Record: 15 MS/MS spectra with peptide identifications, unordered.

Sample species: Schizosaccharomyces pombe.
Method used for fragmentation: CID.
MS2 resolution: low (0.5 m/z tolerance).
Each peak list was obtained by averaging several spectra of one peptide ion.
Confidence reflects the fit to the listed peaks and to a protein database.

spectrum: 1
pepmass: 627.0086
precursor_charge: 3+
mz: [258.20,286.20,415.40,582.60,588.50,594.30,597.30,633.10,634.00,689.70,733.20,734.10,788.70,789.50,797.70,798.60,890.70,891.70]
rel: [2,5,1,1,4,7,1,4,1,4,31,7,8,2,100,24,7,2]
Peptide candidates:
- VWESLPFADRSAIFLK - strong, 90%
Molecular formula: C90H135N21O23
Organism: Schizosaccharomyces pombe
Assigned peaks: 633.10 -> y11 2+ | 689.70 -> y12 2+ | 733.20 -> y13 2+ | 797.70 -> y14 2+ | 890.70 -> y15 2+ | 594.30 -> y15 3+ | 286.20 -> b2 | 788.70 -> y14-H2O 2+ | 258.20 -> a2

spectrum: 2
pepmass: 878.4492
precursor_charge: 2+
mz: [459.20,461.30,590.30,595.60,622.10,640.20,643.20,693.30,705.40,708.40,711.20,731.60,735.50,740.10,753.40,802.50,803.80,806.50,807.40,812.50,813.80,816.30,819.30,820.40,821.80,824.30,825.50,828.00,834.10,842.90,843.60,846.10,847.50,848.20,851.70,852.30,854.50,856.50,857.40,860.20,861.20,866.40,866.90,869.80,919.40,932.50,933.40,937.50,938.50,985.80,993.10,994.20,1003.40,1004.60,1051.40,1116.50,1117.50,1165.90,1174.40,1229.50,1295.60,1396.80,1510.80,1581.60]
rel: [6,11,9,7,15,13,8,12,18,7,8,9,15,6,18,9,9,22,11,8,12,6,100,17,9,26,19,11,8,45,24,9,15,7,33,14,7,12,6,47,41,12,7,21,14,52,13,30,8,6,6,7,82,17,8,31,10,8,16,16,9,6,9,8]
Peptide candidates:
- YLSYLIAINDETNAR - very strong, 99%
Molecular formula: C78H122N20O26
Organism: Schizosaccharomyces pombe
Assigned peaks: 461.30 -> y4 | 590.30 -> y5 | 705.40 -> y6 | 819.30 -> y7 | 932.50 -> y8 | 1003.40 -> y9 | 1116.50 -> y10 | 1229.50 -> y11 | 640.20 -> b5 | 753.40 -> b6 | 824.30 -> b7 | 937.50 -> b8 | 1051.40 -> b9 | 1295.60 -> b11 | 1396.80 -> b12 | 1510.80 -> b13 | 1581.60 -> b14 | 735.50 -> b6-H2O | 919.40 -> b8-H2O | 820.40 -> y7 isotope | 933.40 -> y8 isotope | 938.50 -> b8 isotope | 1004.60 -> y9 isotope | 1117.50 -> y10 isotope

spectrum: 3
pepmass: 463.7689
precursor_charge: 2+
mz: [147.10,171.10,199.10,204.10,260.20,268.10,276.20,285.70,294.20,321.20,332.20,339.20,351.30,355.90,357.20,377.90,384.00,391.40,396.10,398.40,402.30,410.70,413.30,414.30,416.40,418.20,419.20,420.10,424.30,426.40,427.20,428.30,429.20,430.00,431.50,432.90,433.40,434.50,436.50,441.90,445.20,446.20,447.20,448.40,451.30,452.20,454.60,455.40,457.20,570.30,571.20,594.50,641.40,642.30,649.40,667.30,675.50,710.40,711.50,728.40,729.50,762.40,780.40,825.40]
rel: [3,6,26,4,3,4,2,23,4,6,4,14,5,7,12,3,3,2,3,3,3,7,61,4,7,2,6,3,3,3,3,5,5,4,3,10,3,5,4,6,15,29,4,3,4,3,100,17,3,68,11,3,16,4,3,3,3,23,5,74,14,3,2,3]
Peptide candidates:
- TPSAPAAALK - very strong, 99%
Molecular formula: C41H71N11O13
Organism: Schizosaccharomyces pombe
Assigned peaks: 147.10 -> y1 | 260.20 -> y2 | 402.30 -> y4 | 570.30 -> y6 | 285.70 -> y6 2+ | 641.40 -> y7 | 728.40 -> y8 | 825.40 -> y9 | 413.30 -> y9 2+ | 199.10 -> b2 | 357.20 -> b4 | 667.30 -> b8 | 780.40 -> b9 | 710.40 -> y8-H2O | 268.10 -> b3-H2O | 339.20 -> b4-H2O | 649.40 -> b8-H2O | 762.40 -> b9-H2O | 171.10 -> a2 | 454.60 -> precursor-H2O 2+ | 571.20 -> y6 isotope | 642.30 -> y7 isotope | 711.50 -> y8-H2O isotope | 729.50 -> y8 isotope

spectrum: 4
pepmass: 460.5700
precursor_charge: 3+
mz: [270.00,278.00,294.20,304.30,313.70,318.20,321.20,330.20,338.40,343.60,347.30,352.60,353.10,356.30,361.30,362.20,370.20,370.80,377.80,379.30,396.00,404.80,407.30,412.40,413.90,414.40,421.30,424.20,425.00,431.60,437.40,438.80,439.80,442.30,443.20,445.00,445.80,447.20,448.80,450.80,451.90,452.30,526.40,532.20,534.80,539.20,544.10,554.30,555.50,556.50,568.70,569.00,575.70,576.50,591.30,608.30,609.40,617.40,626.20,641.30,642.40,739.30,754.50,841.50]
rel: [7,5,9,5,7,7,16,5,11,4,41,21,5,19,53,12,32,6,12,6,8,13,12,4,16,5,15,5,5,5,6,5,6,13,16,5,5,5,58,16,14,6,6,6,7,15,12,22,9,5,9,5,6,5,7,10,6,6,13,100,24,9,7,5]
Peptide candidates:
- THNGESISFLFK - very strong, 99%
Molecular formula: C63H94N16O19
Organism: Schizosaccharomyces pombe
Assigned peaks: 294.20 -> y2 | 407.30 -> y3 | 554.30 -> y4 | 641.30 -> y5 | 321.20 -> y5 2+ | 754.50 -> y6 | 377.80 -> y6 2+ | 841.50 -> y7 | 421.30 -> y7 2+ | 353.10 -> b3 | 539.20 -> b5 | 626.20 -> b6 | 313.70 -> b6 2+ | 739.30 -> b7 | 370.20 -> b7 2+ | 413.90 -> b8 2+ | 617.40 -> b11 2+ | 361.30 -> b7-H2O 2+ | 404.80 -> b8-H2O 2+ | 608.30 -> b11-H2O 2+ or b6-H2O | 642.40 -> y5 isotope

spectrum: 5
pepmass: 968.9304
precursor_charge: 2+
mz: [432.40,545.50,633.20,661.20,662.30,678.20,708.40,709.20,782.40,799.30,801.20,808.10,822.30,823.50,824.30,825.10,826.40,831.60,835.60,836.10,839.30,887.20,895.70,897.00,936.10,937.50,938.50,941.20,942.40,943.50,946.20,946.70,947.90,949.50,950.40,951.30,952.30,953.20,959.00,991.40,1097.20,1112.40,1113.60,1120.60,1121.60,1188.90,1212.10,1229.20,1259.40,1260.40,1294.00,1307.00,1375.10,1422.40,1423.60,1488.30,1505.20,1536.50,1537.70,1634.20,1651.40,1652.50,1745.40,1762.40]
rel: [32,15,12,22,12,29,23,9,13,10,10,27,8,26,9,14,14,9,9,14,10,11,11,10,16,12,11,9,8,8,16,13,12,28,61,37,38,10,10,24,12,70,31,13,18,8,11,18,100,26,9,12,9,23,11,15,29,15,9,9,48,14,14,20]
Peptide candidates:
- WVDNYFC[Carbamidomethyl]EDYLSAVR - very strong, 99%
Molecular formula: C88H121N21O27S
Organism: Schizosaccharomyces pombe
Assigned peaks: 432.40 -> y4 | 708.40 -> y6 | 823.50 -> y7 | 952.30 -> y8 | 1112.40 -> y9 | 1259.40 -> y10 | 1422.40 -> y11 | 1536.50 -> y12 | 1651.40 -> y13 | 826.40 -> y13 2+ | 678.20 -> b5 | 825.10 -> b6 | 1229.20 -> b9 | 1762.40 -> b14 | 661.20 -> b5-NH3 | 808.10 -> b6-NH3 | 1097.20 -> b8-NH3 | 953.20 -> y8 isotope | 1113.60 -> y9 isotope | 1260.40 -> y10 isotope | 1423.60 -> y11 isotope | 1537.70 -> y12 isotope | 1652.50 -> y13 isotope

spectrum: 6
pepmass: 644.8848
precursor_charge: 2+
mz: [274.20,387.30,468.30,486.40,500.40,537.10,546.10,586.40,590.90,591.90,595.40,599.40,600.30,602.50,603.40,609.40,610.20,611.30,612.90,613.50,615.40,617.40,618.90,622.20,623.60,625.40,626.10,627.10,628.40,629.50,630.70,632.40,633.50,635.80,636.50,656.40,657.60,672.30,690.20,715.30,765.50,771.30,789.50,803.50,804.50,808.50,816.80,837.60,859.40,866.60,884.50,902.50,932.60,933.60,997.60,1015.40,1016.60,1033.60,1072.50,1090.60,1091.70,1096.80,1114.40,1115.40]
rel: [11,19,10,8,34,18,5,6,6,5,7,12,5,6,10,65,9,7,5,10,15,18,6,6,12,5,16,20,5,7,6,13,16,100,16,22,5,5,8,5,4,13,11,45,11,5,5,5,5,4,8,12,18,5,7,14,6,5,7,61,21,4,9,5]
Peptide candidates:
- VVGTEFGVLLVR - very strong, 99%
Molecular formula: C60H101N15O16
Organism: Schizosaccharomyces pombe
Assigned peaks: 274.20 -> y2 | 387.30 -> y3 | 500.40 -> y4 | 599.40 -> y5 | 656.40 -> y6 | 803.50 -> y7 | 932.60 -> y8 | 1033.60 -> y9 | 1090.60 -> y10 | 595.40 -> y11 2+ | 486.40 -> b5 | 789.50 -> b8 | 902.50 -> b9 | 468.30 -> b5-H2O | 615.40 -> b6-H2O | 672.30 -> b7-H2O | 884.50 -> b9-H2O | 997.60 -> b10-H2O | 635.80 -> precursor-H2O 2+ | 600.30 -> y5 isotope | 657.60 -> y6 isotope | 804.50 -> y7 isotope | 933.60 -> y8 isotope | 1091.70 -> y10 isotope

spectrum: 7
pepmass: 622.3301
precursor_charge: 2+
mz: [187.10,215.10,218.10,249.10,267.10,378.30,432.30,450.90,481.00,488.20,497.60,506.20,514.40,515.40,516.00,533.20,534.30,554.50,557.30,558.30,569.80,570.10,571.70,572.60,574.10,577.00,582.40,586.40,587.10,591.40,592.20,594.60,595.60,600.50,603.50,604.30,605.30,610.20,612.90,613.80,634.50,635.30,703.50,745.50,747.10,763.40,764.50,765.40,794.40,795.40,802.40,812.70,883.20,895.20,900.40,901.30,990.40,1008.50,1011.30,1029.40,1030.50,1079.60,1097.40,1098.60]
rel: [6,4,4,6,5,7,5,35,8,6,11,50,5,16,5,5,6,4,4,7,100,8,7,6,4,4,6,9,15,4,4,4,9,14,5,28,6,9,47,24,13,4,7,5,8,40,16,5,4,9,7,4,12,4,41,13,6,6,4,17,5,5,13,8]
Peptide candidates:
- TLEHETTTLAK - very strong, 99%
Molecular formula: C53H90N14O20
Organism: Schizosaccharomyces pombe
Assigned peaks: 218.10 -> y2 | 432.30 -> y4 | 533.20 -> y5 | 267.10 -> y5 2+ | 634.50 -> y6 | 763.40 -> y7 | 900.40 -> y8 | 450.90 -> y8 2+ | 1029.40 -> y9 | 515.40 -> y9 2+ | 571.70 -> y10 2+ | 215.10 -> b2 | 481.00 -> b4 | 610.20 -> b5 | 1097.40 -> b10 | 506.20 -> y9-H2O 2+ | 592.20 -> b5-H2O | 794.40 -> b7-H2O | 895.20 -> b8-H2O | 1008.50 -> b9-H2O | 1079.60 -> b10-H2O | 187.10 -> a2 | 612.90 -> precursor-H2O 2+ | 764.50 -> y7 isotope | 901.30 -> y8 isotope | 1030.50 -> y9 isotope | 1098.60 -> b10 isotope

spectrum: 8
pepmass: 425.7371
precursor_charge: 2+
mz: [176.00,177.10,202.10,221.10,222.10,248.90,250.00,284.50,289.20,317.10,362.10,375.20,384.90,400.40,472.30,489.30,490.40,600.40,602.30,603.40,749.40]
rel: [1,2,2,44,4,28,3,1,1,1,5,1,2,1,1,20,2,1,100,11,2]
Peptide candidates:
- TFLAEAAK - very strong, 99%
Molecular formula: C39H63N9O12
Organism: Schizosaccharomyces pombe
Assigned peaks: 289.20 -> y3 | 489.30 -> y5 | 602.30 -> y6 | 248.90 -> b2 | 362.10 -> b3 | 221.10 -> a2 | 490.40 -> y5 isotope | 603.40 -> y6 isotope

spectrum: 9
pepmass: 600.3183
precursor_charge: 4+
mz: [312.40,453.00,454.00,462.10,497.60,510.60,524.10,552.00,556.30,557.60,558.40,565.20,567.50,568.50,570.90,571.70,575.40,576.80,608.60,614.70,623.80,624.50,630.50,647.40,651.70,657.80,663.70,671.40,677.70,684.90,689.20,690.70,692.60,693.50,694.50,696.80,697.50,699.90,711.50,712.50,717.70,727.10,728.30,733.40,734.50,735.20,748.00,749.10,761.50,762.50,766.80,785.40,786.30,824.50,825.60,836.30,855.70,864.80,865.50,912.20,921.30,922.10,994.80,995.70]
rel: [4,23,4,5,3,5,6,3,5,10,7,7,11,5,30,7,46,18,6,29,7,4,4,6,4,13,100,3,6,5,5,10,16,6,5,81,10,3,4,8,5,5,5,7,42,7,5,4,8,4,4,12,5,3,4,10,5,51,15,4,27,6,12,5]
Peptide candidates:
- TPIVFIGTGEHINDLERFSPR - very strong, 99%
Molecular formula: C108H168N30O32
Organism: Schizosaccharomyces pombe
Assigned peaks: 453.00 -> y7 2+ | 567.50 -> y9 2+ | 623.80 -> y10 2+ | 692.60 -> y11 2+ | 785.40 -> y13 2+ | 836.30 -> y14 2+ | 864.80 -> y15 2+ | 921.30 -> y16 2+ | 994.80 -> y17 2+ | 663.70 -> y17 3+ | 696.80 -> y18 3+ | 734.50 -> y19 3+ | 671.40 -> b6 | 576.80 -> b11 2+ or y15 3+ | 614.70 -> y16 3+ or y10-H2O 2+ | 690.70 -> b13 2+ or y18-H2O 3+

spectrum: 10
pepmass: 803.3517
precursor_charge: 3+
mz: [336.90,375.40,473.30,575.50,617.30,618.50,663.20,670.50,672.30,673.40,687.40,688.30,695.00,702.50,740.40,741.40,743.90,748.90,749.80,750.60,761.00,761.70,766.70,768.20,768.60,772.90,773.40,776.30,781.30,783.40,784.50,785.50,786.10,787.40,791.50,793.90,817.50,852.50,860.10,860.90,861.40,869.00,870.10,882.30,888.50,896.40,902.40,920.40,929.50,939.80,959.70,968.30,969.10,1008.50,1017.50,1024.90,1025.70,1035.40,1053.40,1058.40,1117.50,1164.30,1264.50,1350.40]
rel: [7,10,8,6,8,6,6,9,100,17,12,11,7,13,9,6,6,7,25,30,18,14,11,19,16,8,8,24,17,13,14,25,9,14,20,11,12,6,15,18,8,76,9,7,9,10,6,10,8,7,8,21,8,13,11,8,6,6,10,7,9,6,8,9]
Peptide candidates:
- TEEIGSAEAM[Oxidation]EGEEQEPSLAER - very strong, 99%
Molecular formula: C96H154N26O44S
Organism: Schizosaccharomyces pombe
Assigned peaks: 375.40 -> y3 | 575.50 -> y5 | 672.30 -> y6 | 336.90 -> y6 2+ | 929.50 -> y8 | 1058.40 -> y9 | 687.40 -> y12 2+ | 761.00 -> y13 2+ | 860.90 -> y15 2+ | 896.40 -> y16 2+ | 939.80 -> y17 2+ | 968.30 -> y18 2+ | 1024.90 -> y19 2+ | 473.30 -> b4 | 617.30 -> b6 | 817.50 -> b8 | 888.50 -> b9 | 1035.40 -> b10 | 1164.30 -> b11 | 1350.40 -> b13 | 740.40 -> b14 2+ | 869.00 -> b16 2+ | 1053.40 -> b20 2+ | 1117.50 -> b21 2+ | 783.40 -> y7-H2O | 787.40 -> y14-H2O 2+ | 1008.50 -> b19-H2O 2+ | 1017.50 -> b19 2+ or b10-H2O | 673.40 -> y6 isotope

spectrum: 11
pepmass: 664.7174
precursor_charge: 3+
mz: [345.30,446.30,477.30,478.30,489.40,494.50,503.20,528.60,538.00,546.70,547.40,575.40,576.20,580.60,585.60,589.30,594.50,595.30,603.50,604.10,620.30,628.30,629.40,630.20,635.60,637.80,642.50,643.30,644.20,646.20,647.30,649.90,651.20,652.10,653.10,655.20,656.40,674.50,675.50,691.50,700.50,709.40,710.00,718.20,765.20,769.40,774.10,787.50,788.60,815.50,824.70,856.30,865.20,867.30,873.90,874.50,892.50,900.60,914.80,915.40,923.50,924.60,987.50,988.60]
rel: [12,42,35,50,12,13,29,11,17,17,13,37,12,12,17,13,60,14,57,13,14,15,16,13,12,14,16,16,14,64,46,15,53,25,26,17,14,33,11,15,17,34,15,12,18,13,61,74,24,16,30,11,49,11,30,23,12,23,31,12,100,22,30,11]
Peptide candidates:
- THEPLISNLSLIVETVVK - very strong, 99%
Molecular formula: C90H154N22O28
Organism: Schizosaccharomyces pombe
Assigned peaks: 345.30 -> y3 | 446.30 -> y4 | 575.40 -> y5 | 674.50 -> y6 | 787.50 -> y7 | 900.60 -> y8 | 892.50 -> b8 | 503.20 -> b9 2+ | 603.50 -> b11 2+ | 709.40 -> b13 2+ | 774.10 -> b14 2+ | 824.70 -> b15 2+ | 873.90 -> b16 2+ | 923.50 -> b17 2+ | 594.50 -> b11-H2O 2+ | 494.50 -> y9 2+ or b9-H2O 2+ | 987.50 -> b9-H2O or y9 | 675.50 -> y6 isotope | 788.60 -> y7 isotope

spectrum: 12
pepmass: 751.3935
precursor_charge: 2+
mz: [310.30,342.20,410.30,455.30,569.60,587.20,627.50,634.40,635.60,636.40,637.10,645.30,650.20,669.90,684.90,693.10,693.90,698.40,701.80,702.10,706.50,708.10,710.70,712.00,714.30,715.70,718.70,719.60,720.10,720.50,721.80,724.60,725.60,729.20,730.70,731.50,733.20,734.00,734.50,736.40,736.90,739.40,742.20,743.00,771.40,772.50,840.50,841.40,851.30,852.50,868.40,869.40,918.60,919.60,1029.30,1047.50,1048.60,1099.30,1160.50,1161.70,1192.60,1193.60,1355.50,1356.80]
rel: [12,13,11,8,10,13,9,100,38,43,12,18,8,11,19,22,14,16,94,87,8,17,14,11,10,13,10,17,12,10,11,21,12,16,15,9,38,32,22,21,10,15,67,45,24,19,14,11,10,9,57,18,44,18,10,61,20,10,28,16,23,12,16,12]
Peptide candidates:
- VNQIEFHPQVYK - very strong, 99%
Molecular formula: C70H104N18O19
Organism: Schizosaccharomyces pombe
Assigned peaks: 310.30 -> y2 | 634.40 -> y5 | 771.40 -> y6 | 918.60 -> y7 | 1047.50 -> y8 | 1160.50 -> y9 | 701.80 -> y11 2+ | 342.20 -> b3 | 455.30 -> b4 | 868.40 -> b7 | 1192.60 -> b10 | 714.30 -> b6-NH3 | 851.30 -> b7-NH3 | 742.20 -> precursor-H2O 2+ | 635.60 -> y5 isotope | 869.40 -> b7 isotope | 919.60 -> y7 isotope | 1048.60 -> y8 isotope | 1161.70 -> y9 isotope | 1193.60 -> b10 isotope

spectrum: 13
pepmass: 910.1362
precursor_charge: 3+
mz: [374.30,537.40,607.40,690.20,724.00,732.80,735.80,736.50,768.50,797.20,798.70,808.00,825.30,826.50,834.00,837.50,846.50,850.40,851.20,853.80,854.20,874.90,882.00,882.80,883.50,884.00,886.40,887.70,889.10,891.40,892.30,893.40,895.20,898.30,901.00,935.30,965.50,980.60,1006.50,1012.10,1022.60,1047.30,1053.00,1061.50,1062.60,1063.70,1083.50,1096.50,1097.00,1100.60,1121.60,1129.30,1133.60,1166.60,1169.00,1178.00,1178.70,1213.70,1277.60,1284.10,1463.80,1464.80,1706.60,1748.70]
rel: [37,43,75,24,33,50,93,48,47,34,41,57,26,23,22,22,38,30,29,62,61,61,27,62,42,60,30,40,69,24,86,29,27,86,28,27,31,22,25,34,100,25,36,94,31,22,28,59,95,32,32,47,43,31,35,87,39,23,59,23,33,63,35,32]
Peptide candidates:
- VPLIAIPTEQAPTDFLGNDQAYAQR - strong, 90%
Molecular formula: C122H190N32O39
Organism: Schizosaccharomyces pombe
Assigned peaks: 374.30 -> y3 | 537.40 -> y4 | 736.50 -> y6 | 965.50 -> y8 | 1022.60 -> y9 | 798.70 -> y14 2+ | 834.00 -> y15 2+ | 898.30 -> y16 2+ | 724.00 -> b14 2+ | 854.20 -> b16 2+ | 882.80 -> b17 2+ | 1097.00 -> b21 2+ | 1178.00 -> b22 2+ | 1213.70 -> b23 2+ | 1277.60 -> b24 2+ | 825.30 -> y15-H2O 2+ or y15-NH3 2+ | 1061.50 -> y19 2+ or b20 2+

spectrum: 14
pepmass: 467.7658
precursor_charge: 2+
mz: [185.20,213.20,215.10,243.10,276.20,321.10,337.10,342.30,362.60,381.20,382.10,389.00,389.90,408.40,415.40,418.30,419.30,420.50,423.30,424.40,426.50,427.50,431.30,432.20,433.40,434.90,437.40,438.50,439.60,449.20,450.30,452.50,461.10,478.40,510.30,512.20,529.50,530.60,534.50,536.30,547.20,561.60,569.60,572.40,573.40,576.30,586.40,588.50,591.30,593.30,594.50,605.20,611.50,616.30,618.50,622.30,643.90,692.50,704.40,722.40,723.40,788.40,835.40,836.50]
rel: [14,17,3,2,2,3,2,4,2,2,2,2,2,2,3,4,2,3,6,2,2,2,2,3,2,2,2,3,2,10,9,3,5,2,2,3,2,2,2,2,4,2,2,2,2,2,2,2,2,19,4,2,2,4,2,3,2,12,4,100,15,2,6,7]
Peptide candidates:
- VLEGIFEK - very strong, 99%
Molecular formula: C44H71N9O13
Organism: Schizosaccharomyces pombe
Assigned peaks: 423.30 -> y3 | 536.30 -> y4 | 593.30 -> y5 | 722.40 -> y6 | 835.40 -> y7 | 418.30 -> y7 2+ | 213.20 -> b2 | 342.30 -> b3 | 512.20 -> b5 | 788.40 -> b7 | 576.30 -> y5-NH3 | 704.40 -> y6-H2O | 185.20 -> a2 | 424.40 -> y3 isotope | 723.40 -> y6 isotope

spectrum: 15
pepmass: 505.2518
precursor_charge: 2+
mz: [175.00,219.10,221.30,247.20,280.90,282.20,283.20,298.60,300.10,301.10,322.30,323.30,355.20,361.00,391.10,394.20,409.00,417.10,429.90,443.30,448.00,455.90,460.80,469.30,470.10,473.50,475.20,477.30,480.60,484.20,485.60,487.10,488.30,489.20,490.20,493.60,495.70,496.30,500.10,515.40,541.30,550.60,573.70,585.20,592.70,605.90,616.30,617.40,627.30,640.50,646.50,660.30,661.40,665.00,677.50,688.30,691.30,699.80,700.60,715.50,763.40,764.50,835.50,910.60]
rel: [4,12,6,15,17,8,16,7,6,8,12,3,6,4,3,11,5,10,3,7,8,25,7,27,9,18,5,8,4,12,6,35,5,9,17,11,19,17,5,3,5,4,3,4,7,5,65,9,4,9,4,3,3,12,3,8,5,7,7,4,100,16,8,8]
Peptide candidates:
- VFM[Oxidation]FFFR - very strong, 99%
Molecular formula: C52H68N10O9S
Organism: Schizosaccharomyces pombe
Assigned peaks: 322.30 -> y2 | 469.30 -> y3 | 616.30 -> y4 | 763.40 -> y5 | 910.60 -> y6 | 455.90 -> y6 2+ | 247.20 -> b2 | 394.20 -> b3 | 541.30 -> b4 | 688.30 -> b5 | 835.50 -> b6 | 219.10 -> a2 | 496.30 -> precursor-H2O 2+ | 470.10 -> y3 isotope | 617.40 -> y4 isotope | 764.50 -> y5 isotope